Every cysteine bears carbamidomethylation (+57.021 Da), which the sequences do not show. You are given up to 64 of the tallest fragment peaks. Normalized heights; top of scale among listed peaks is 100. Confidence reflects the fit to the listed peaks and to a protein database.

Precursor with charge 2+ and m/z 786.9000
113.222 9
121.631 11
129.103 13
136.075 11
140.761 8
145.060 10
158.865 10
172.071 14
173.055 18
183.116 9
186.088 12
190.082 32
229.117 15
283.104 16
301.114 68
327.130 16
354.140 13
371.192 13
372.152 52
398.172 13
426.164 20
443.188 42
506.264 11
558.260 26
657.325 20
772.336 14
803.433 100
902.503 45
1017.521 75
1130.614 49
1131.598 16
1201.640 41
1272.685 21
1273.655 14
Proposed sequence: DGQAAIDVPSLEMVK, probability 99%
Modified residues: none
Theoretical neutral mass: 1571.7865 Da
Precursor error: -0.7 ppm
Intensity explained: 79%
Backbone bonds with an ion: 8 of 14
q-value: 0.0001
Source protein: 5-methyltetrahydropteroyltriglutamate--homocysteine S-methyltransferase (ASPBRDRAFT_31046, A0A1L9UI03)
Observed mass: 1571.785 Da
Order not fixed by the main ion series: D1-G2, P9-L11, E12-K15
Labelled peaks:
803.43: y7
1017.52: y9
301.11: b3
372.15: b4
1130.61: y10
902.50: y8
443.19: b5
1201.64: y11
558.26: internal PSLEM
1272.69: y12
426.16: b5-NH3
657.33: internal PSLEMV
173.06: b2
283.10: b3-H2O
229.12: internal ID
129.10: y1-H2O
371.19: internal AAID
354.14: b4-H2O
186.09: internal GQ
506.26: y4
145.06: a2

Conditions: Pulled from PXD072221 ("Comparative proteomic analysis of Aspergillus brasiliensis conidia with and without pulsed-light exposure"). Sample: Aspergillus brasiliensis CBS 101740. Experimental condition: strain: CBS 101740; material: conidia; treatment: untreated control; dose: 0 J/cm2. For digestion, trypsin was used. Data were collected on Q Exactive HF.